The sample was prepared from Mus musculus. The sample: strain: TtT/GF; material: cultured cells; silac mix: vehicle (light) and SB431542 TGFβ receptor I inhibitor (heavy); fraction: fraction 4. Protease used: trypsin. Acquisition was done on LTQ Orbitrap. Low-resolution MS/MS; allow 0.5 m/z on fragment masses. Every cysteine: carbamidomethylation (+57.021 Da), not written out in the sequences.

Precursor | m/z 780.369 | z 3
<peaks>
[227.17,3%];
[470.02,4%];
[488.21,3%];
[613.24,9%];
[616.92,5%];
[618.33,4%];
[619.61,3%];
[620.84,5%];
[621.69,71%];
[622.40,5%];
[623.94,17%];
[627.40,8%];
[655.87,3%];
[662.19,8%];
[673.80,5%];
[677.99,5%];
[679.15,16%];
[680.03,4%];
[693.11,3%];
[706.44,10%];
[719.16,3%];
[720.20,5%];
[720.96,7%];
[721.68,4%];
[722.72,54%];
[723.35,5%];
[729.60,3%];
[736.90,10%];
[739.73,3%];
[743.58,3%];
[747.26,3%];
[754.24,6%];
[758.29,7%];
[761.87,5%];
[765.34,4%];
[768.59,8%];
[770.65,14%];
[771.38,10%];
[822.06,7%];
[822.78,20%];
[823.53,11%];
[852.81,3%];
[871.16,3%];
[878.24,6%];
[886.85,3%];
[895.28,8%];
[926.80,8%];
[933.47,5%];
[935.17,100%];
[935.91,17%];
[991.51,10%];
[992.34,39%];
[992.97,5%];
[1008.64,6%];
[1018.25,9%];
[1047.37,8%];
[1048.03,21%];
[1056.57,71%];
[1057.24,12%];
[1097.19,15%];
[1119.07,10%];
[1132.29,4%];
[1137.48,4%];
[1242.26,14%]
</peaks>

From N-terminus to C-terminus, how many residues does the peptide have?
19 amino acid residues.

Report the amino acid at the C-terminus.
R, that is, arginine.

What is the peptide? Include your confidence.
- ILENPQSLSDPNNYHEFCR[Label:13C(6)]	99%

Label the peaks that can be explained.
488.21 y3+ | 613.24 y9-NH3++ or y9-H2O++ | 621.69 y9++ | 623.94 y15+++ | 679.15 y10++ | 722.72 y11++ | 770.65 y12-NH3++ or y12-H2O++ | 822.78 y13++ | 886.85 y14++ | 895.28 b8+ | 935.17 y15++ | 992.34 y16++ | 1048.03 y17-H2O++ | 1056.57 y17++ | 1097.19 b10+ | 1242.26 y9+